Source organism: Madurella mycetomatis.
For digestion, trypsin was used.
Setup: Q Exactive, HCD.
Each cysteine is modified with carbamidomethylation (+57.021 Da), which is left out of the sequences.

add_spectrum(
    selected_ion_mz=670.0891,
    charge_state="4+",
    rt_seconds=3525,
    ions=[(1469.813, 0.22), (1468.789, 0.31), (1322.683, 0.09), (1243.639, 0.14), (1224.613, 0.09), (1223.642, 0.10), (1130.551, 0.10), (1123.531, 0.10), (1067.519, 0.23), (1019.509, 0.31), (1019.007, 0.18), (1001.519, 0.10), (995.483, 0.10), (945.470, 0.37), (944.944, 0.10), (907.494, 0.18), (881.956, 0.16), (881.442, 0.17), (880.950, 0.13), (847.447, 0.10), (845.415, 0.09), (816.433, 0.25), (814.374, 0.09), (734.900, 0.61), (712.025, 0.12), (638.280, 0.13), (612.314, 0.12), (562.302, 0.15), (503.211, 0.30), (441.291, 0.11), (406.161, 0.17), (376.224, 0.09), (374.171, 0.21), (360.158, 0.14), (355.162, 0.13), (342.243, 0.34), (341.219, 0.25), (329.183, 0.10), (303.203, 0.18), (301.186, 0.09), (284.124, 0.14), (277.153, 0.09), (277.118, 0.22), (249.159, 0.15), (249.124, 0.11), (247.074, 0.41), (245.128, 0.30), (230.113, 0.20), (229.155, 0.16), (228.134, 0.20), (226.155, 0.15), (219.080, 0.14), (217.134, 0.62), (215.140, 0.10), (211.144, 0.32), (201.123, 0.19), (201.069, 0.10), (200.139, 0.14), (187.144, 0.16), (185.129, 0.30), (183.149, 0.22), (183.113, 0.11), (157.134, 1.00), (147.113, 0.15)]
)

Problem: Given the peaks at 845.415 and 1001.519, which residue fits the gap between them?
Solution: Observed difference: 156.104. Matching residue: arginine (R). Residue mass: 156.101.

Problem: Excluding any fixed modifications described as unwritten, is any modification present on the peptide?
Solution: No reportable modification.

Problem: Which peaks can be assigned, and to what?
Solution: 147.113 = y1 +K, 303.203 = y3 +GV, 562.302 = y5 +CV, 845.415 = y8 +PAD, 1001.519 = y9 +R, 1130.551 = y10 +E, 1243.639 = y11 +I, 1468.789 = y13 +PK, 734.900 = y13(2+), 816.433 = y14(2+) +Y, 880.950 = y15(2+) +E, 945.470 = y16(2+) +E, 1019.007 = y17(2+) +F, 1067.519 = y18(2+) +P, 712.025 = y18(3+), 185.129 = b2 +AI, 229.155 = y2-NH3, 157.134 = a2, 284.124 = int(PAD), 360.158 = int(IMD), 374.171 = int(PFE), 406.161 = int(FEE), 503.211 = int(PFEE), 1019.509 = y17(2+) 13C

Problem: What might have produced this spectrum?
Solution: AIMDIPFEEYPKIERPADCVGVK (confident, 99%)

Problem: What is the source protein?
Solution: Pyrimidine-specific carbamoyl phosphate synthase-aspartate carbamoyl transferase (MMYC01_201865, A0A175WE74), residues 1297 to 1319 (not unique: other genes encoding it, 1).